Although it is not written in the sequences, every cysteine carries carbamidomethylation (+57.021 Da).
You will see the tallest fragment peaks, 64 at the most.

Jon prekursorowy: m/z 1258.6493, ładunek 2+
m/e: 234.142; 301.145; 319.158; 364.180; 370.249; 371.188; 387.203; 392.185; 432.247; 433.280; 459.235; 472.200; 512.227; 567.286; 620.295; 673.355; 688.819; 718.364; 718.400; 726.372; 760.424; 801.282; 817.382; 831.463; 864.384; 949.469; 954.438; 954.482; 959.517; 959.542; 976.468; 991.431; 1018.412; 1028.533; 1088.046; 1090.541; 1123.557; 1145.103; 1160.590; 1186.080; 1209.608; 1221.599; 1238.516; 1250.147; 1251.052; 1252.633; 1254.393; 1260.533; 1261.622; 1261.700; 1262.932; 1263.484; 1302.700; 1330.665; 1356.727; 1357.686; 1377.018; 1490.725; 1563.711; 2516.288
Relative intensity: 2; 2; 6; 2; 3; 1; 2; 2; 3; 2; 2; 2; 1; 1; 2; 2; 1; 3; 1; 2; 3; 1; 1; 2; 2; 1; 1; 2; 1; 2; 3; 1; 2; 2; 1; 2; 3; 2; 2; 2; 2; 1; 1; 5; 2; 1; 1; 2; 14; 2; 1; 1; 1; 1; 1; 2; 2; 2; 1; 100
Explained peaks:
y3	319.158
y4	432.247
y12	1356.727
b3	392.185
b5	620.295
b9	976.468
b11	1160.590
p-NH3^2	1250.147
p	2516.288
Best candidate: IDYIDGADILANNNIEQVILN[Deamidated]GK
Assignment confidence: 25%
Next best: anything else 75%
Neutral mass: 2515.284 Da

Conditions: The sample analysed here came from Flavobacterium johnsoniae. The sample: medium: CYE medium. Peptides were produced with trypsin as the protease. Mass spectrometer used: timsTOF Pro.